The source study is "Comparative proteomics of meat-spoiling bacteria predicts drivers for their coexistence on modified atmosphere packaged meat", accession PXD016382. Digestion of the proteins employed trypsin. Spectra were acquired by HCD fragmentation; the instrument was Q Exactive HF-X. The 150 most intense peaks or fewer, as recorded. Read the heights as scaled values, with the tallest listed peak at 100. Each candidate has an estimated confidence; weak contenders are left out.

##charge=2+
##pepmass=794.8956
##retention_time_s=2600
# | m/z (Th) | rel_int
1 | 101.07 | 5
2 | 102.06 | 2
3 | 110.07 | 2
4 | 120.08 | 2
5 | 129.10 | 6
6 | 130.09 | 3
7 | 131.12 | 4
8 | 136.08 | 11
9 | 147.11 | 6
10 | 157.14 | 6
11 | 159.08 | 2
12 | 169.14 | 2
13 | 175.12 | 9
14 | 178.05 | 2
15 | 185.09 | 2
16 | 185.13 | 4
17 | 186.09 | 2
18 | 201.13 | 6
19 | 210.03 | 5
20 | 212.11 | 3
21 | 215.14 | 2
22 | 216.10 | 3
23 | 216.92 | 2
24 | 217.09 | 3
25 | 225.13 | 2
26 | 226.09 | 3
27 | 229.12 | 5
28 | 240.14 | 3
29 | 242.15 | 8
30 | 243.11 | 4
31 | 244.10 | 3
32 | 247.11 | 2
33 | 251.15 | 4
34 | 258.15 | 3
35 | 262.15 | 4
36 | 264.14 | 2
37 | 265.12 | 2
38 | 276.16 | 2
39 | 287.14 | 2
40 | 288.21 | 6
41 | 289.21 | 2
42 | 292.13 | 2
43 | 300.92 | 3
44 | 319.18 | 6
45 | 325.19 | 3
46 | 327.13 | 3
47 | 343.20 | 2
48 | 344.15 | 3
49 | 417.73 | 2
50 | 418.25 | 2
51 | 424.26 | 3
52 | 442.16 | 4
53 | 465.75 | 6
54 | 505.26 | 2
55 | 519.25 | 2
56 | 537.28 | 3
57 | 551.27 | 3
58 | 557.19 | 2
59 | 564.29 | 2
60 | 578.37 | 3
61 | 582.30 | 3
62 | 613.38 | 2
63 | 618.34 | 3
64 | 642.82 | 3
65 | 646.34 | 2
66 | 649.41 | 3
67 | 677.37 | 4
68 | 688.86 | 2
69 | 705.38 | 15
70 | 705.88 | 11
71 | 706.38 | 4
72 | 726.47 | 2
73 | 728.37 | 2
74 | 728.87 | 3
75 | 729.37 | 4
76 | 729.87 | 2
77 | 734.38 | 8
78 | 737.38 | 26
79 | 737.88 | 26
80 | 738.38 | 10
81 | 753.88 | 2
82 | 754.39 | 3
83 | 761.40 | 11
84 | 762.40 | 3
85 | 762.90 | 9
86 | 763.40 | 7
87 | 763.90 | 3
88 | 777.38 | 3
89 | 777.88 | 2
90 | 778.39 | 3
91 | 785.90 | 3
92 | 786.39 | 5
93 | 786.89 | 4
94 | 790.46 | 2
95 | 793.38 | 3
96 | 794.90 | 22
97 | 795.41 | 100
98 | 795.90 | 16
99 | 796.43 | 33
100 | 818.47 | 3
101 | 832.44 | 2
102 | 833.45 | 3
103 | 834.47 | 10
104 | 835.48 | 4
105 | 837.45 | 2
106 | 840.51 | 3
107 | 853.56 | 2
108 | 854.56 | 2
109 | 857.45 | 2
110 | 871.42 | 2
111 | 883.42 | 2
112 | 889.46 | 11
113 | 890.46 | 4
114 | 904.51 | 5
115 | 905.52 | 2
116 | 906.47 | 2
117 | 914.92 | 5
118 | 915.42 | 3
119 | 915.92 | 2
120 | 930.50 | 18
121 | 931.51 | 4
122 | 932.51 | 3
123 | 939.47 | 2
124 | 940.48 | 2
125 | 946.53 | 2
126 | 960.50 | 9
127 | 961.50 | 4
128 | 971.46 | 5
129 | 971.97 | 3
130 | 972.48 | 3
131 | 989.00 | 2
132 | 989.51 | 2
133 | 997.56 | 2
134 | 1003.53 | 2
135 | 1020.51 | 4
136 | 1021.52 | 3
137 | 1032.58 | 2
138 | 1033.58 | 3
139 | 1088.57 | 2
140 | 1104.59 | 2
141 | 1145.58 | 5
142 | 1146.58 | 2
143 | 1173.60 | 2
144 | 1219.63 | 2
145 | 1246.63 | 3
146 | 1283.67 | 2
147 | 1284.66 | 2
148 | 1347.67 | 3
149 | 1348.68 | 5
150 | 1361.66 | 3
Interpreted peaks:
175.12 y1 +R
288.21 y2 +I
564.29 y4 +M[Oxidation]E
677.37 y5 +I
790.46 y6 +I
904.51 y7 +N
688.86 y11²⁺
737.38 y12²⁺ +P
327.13 b3 +DPN
442.16 b4 +D
557.19 b5 +D
613.38 y5-CH4SO
726.47 y6-CH4SO
840.51 y7-CH4SO
705.38 y12-CH4SO²⁺
728.37 y12-H2O²⁺
728.87 y12-NH3²⁺
185.09 a2
762.90 precursor-CH4SO²⁺
785.90 precursor-H2O²⁺
102.06 Imm-E
289.21 y2 iso1
705.88 y12-CH4SO²⁺ iso1
706.38 y12-CH4SO²⁺ iso2
729.37 y12-NH3²⁺ iso1
737.88 y12²⁺ iso1
738.38 y12²⁺ iso2
763.40 precursor-CH4SO²⁺ iso1
763.90 precursor-CH4SO²⁺ iso2
786.39 precursor-H2O²⁺ iso1
786.89 precursor-H2O²⁺ iso2
905.52 y7 iso1
Best match: DPNDDKNIIM[Oxidation]EIR
ID confidence: very likely, 90%
Mods: oxidation on M10 | Formula: C65H109N19O25S | Error: +12.8 ppm | Intensity explained: 25% | Bonds covered: 11 of 12 | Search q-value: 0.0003 | Neutral mass: 1587.777 Da
Looks chimeric with: LQNNVNLM[Oxidation]QELEK, 2+, precursor 794.91. Ions: y1 147.11, b2 242.15, y2 276.16, y6 793.38, y7 906.47, y8 1020.51, y11 1347.67